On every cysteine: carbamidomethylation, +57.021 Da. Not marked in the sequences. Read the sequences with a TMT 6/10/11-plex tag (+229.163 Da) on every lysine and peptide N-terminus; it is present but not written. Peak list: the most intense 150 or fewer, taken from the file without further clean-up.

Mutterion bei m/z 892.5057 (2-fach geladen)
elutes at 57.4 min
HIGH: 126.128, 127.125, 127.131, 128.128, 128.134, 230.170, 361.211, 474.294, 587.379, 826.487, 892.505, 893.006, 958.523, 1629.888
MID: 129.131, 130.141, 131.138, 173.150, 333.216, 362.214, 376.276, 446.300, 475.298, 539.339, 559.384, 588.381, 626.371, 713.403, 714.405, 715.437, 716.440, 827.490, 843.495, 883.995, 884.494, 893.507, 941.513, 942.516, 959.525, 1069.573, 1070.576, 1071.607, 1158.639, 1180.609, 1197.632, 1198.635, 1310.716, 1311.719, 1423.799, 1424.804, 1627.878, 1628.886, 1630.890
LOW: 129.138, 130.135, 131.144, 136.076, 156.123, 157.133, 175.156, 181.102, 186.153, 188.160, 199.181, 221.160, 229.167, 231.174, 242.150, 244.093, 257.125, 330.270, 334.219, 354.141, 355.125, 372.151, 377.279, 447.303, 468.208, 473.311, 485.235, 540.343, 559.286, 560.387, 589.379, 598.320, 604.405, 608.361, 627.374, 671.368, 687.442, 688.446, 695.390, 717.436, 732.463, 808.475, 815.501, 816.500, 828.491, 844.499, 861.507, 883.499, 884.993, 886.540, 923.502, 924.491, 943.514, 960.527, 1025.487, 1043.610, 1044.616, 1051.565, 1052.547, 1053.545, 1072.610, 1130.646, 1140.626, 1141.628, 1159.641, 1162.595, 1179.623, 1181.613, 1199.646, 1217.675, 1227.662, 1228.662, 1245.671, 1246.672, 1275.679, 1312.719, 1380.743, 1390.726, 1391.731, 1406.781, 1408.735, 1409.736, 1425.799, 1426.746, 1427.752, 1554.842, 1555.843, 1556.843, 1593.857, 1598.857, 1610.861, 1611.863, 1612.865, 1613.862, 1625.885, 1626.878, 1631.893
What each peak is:
376.276  y1
539.339  y2
626.371  y3
713.403  y4
826.487  y5
941.513  y6
1069.573  y7
1197.632  y8
1310.716  y9
1423.799  y10
361.211  b1
474.294  b2
587.379  b3
715.437  b4
843.495  b5
958.523  b6
1071.607  b7
1158.639  b8
1245.671  b9
1408.735  b10
608.361  y3-H2O
695.390  y4-H2O
808.475  y5-H2O
923.502  y6-H2O
924.491  y6-NH3
1051.565  y7-H2O
1052.547  y7-NH3
1179.623  y8-H2O
1180.609  y8-NH3
1406.781  y10-NH3
1140.626  b8-H2O
1227.662  b9-H2O
1390.726  b10-H2O
333.216  a1
446.300  a2
559.384  a3
687.442  a4
815.501  a5
1043.610  a7
1130.646  a8
1217.675  a9
1380.743  a10
883.499  p-H2O²⁺
883.995  p-NH3²⁺
892.505  p²⁺
242.150  internal LQ
244.093  internal QD
257.125  internal QQ
372.151  internal QQD
485.235  internal LQQD
136.076  imm. Y
230.170  tag ion
126.128  reporter ion
127.125  reporter ion
127.131  reporter ion
128.128  reporter ion
128.134  reporter ion
129.131  reporter ion
129.138  reporter ion
130.135  reporter ion
130.141  reporter ion
131.138  reporter ion
131.144  reporter ion
231.174  tag ion+i
334.219  a1+i
362.214  b1+i
377.279  y1+i
447.303  a2+i
475.298  b2+i
540.343  y2+i
560.387  a3+i
588.381  b3+i
627.374  y3+i
688.446  a4+i
714.405  y4+i
716.440  b4+i
816.500  a5+i
827.490  y5+i
828.491  y5+2i
844.499  b5+i
884.494  p-NH3²⁺+i
884.993  p-NH3²⁺+2i
893.006  p²⁺+i
893.507  p²⁺+2i
942.516  y6+i
943.514  y6+2i
959.525  b6+i
960.527  b6+2i
1044.616  a7+i
1053.545  y7-NH3+i
1070.576  y7+i
1072.610  b7+i
1141.628  b8-H2O+i
1159.641  b8+i
1181.613  y8-NH3+i
1198.635  y8+i
1199.646  y8+2i
1228.662  b9-H2O+i
1246.672  b9+i
1311.719  y9+i
1312.719  y9+2i
1391.731  b10-H2O+i
1409.736  b10+i
1424.804  y10+i
1425.799  y10+2i
Candidate: MLLQQDLSSYK
Chance of being right: 99%
Also possible: none
PTMs: only the fixed ones; Theoretical neutral mass: 1782.9956 Da; Precursor error: +0.7 ppm; Organism: Mus musculus; Precursor neutral mass: 1782.997 Da; Residues whose order the peaks leave open: none

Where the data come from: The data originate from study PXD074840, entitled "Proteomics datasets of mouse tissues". Sample species: Mus musculus. Recorded for this sample: strain: C57BL/6N; sex: male and female mixed in TMT set. The proteins underwent trypsin digestion. Precursors were fragmented using HCD; instrument: Orbitrap Exploris 240.